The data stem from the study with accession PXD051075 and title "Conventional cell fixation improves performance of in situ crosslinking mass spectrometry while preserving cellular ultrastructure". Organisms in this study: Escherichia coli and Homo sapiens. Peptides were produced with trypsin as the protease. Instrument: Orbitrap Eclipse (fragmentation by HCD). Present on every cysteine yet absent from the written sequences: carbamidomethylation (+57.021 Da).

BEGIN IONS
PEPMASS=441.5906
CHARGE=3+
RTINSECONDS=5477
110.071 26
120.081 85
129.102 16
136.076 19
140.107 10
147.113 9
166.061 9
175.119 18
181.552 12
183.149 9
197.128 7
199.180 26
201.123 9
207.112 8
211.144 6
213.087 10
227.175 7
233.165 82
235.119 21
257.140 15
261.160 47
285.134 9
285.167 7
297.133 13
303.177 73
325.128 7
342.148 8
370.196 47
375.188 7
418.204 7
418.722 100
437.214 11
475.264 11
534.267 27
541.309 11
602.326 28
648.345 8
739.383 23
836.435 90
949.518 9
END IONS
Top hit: LFLLPHK[Propionyl]DQR
Probability correct: 0.90
PTMs: propionylation on K7
Mass error: -0.5 ppm
Cleavages seen: 8 of 9
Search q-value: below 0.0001
Protein: FACT complex subunit SSRP1 (SSRP1, Q08945)
Taxon: Homo sapiens
Residues the ladder does not order: L1-F2
Fragment ions:
  418.722 y6++
  836.435 y6
  120.081 F immonium
  233.165 a2
  303.177 y2
  261.160 b2
  370.196 y5++
  602.326 y4
  534.267 int PHK[Propionyl]D
  110.071 H immonium
  199.180 int LL-CO
  739.383 y5
  235.119 int PH
  175.119 y1
  475.264 y7++
  437.214 int HK[Propionyl]D
  183.149 int LP-CO
  949.518 y7
  227.175 int LL
  418.204 y3
  285.167 y2-H2O
  211.144 int LP